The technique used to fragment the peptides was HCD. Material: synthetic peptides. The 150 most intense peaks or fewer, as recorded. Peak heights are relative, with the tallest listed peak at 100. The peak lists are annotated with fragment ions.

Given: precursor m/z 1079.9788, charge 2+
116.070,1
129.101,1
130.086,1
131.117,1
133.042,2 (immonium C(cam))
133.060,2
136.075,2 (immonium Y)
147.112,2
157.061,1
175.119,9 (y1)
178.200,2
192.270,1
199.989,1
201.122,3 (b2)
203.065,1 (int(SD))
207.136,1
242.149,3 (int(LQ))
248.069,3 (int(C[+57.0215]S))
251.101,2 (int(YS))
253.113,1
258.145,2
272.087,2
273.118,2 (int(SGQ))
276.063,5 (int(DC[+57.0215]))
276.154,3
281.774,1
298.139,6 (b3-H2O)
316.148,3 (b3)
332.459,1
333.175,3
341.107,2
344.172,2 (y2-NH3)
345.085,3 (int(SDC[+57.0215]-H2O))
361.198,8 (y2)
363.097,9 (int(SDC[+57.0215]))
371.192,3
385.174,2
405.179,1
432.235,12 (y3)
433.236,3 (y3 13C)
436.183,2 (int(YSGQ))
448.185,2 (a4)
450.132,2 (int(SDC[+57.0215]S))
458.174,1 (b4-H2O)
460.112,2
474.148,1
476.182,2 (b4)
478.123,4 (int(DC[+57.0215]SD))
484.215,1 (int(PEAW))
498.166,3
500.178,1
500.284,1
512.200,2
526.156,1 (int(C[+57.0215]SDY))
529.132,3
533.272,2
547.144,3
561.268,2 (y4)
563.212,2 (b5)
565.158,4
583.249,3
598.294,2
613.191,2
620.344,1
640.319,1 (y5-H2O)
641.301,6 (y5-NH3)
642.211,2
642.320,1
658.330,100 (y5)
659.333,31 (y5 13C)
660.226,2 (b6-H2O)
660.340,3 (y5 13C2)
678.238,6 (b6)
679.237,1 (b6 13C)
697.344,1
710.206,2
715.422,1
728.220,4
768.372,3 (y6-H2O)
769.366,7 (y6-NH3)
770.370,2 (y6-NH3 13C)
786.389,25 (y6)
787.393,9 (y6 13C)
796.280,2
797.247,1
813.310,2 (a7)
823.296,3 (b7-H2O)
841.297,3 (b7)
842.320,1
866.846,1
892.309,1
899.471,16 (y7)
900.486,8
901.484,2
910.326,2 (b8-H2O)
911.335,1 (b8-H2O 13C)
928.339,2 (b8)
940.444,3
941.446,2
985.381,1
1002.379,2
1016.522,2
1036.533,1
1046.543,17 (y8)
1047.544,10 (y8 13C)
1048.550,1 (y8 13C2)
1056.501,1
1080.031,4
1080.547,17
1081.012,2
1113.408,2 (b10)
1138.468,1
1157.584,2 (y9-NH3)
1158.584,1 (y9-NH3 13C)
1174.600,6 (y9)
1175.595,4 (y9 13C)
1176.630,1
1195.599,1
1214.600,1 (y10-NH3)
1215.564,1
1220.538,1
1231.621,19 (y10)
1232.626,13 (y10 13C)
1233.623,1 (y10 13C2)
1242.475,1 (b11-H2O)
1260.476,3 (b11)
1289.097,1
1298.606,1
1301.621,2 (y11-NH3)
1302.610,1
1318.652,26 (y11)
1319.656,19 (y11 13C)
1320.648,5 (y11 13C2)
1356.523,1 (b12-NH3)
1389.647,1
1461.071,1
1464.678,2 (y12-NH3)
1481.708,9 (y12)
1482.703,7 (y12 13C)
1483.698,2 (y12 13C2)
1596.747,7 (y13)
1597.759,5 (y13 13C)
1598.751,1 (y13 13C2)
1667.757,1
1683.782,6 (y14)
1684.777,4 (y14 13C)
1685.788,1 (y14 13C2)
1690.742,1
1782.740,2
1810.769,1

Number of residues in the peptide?
The peptide is 18 residues long.

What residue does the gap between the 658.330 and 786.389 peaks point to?
Gap 128.059: glutamine (Q), residue mass 128.059.

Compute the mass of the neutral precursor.
Neutral mass: 2157.943 Da; formula: (m/z − 1.00728) × 2.

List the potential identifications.
LSDC[+57.0215]SDYSGQFLQPEAWR
Conf.: 99%

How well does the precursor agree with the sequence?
+0.2 ppm, based on a calculated m/z of 1079.9786.